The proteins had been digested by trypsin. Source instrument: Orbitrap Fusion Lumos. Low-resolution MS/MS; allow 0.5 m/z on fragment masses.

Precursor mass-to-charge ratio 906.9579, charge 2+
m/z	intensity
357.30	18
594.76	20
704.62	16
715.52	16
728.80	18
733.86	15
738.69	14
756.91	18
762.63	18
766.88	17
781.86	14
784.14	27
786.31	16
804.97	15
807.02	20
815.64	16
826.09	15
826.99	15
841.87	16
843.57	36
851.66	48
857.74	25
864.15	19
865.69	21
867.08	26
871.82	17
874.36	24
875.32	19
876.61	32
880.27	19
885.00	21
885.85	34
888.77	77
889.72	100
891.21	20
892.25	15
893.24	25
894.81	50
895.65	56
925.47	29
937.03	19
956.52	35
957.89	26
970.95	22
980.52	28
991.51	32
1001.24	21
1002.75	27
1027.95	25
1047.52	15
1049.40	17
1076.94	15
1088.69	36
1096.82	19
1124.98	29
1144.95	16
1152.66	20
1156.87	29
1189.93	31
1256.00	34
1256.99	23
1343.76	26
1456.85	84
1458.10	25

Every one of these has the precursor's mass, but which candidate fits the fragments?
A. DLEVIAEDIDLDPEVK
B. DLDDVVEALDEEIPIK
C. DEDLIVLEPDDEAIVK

B: DLDDVVEALDEEIPIK.

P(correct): 99%
Fragment assignments: 357.30 [y3]; 728.80 [y6]; 843.57 [y7]; 956.52 [y8]; 1027.95 [y9]; 1156.87 [y10]; 1256.00 [y11]; 786.31 [b7]; 857.74 [b8]; 1343.76 [b12]; 1456.85 [b13]; 1256.99 [y11 isotope]